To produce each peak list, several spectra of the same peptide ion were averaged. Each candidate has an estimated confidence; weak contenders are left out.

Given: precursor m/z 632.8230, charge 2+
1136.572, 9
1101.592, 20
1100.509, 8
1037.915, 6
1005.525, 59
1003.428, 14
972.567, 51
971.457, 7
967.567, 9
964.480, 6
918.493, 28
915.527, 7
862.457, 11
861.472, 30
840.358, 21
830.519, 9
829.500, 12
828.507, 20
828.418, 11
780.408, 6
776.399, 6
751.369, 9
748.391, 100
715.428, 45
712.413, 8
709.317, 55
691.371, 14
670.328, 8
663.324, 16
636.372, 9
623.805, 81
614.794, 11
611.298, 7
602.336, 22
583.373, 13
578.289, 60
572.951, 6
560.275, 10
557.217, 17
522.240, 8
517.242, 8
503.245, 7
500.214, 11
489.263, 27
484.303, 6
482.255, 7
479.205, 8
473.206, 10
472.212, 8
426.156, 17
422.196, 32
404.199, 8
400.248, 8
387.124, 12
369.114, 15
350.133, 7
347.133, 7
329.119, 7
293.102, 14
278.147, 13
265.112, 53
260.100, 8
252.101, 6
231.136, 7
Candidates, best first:
#1 QMSGLGIGVGSMK, secure
Intensity explained: 43%
Cleavages seen: 9 of 12
Order not shown by the fragments: G8-V9, G10-S11, M12-K13
Fragment annotation: 278.147 [y2 +MK], 422.196 [y4 +GS], 578.289 [y6 +GV], 691.371 [y7 +I], 748.391 [y8 +G], 861.472 [y9 +L], 918.493 [y10 +G], 1005.525 [y11 +S], 1136.572 [y12 +M], 260.100 [b2 +QM], 347.133 [b3 +S], 517.242 [b5 +GL], 560.275 [y6-18], 329.119 [b3-18], 387.124 [b4-17], 500.214 [b5-17], 1100.509 [b12-18], 623.805 [precursor-18(2+)]

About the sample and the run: The sample comes from Zea mays. Frag. method: CID.